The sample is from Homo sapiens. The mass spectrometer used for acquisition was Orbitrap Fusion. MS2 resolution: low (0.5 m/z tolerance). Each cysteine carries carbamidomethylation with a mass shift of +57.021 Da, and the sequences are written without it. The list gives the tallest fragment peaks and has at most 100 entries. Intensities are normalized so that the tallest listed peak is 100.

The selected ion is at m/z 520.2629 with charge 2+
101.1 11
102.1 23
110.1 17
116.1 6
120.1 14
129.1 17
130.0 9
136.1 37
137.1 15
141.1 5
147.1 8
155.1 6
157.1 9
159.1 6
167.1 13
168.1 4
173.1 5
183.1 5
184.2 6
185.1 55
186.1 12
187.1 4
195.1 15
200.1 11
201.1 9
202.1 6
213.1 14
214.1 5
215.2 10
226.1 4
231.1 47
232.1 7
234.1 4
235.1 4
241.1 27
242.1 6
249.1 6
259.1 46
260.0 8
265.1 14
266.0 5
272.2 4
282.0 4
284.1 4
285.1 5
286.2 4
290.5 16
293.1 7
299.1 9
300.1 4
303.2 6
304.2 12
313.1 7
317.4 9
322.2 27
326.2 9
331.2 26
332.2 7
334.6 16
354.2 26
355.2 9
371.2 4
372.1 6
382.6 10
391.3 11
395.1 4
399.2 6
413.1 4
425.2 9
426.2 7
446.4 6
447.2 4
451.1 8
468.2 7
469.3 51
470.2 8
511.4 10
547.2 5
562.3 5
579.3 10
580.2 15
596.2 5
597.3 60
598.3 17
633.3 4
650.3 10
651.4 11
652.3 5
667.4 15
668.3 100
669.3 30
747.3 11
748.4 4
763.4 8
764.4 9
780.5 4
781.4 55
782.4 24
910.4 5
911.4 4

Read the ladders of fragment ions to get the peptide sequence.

The precursor ion at m/z 520.2629 carries charge 2+, so its neutral mass is 1038.511 Da.

In the y series, reading runs from the C-terminus and begins at water plus a proton (19.018):
y? 185.1: +166.1 = unidentified residues
y? 322.2: +137.1 = H
y? 469.3: +147.1 = F
y? 597.3: +128.0 = K/Q
y? 668.3: +71.0 = A
y? 781.4: +113.1 = L/I
y? 910.4: +129.0 = E
Mass difference, last y ion to MH+: 129.1 = E

Reading from the N-terminal end, the b series starts at a proton (1.007):
b2 259.1: +258.1 = possibly E + E
b3 372.1: +113.0 = L/I

Together the steps give EELA(K/Q)FH[gap 166.1], with each open stretch written as its mass. L stands for leucine or isoleucine, which have the same mass.

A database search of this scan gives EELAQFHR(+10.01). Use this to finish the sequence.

166.1: R(+10.01), 166.109 by calculation
The peptide's calculated mass is 1038.512 Da.

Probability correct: 99%
Peaks accounted for: a1 at 102.1, imm(H) at 110.1, imm(F) at 120.1, y1-H2O at 167.1, y1 at 185.1, a2 at 231.1, b2-H2O at 241.1, b2 at 259.1, y4(2+) at 299.1, y2-H2O at 304.2, y2 at 322.2, b3-H2O at 354.2, b3-H2O M+1 at 355.2, b3 at 372.1, y6(2+) at 391.3, b4-H2O at 425.2, y3 at 469.3, y3 M+1 at 470.2, p-H2O(2+) at 511.4, y4-NH3 at 580.2, y4 at 597.3, y4 M+1 at 598.3, y5-NH3 at 651.4, y5-NH3 M+1 at 652.3, y5 at 668.3, y5 M+1 at 669.3, y6-H2O at 763.4, y6-NH3 at 764.4, y6 at 781.4, y6 M+1 at 782.4, y7 at 910.4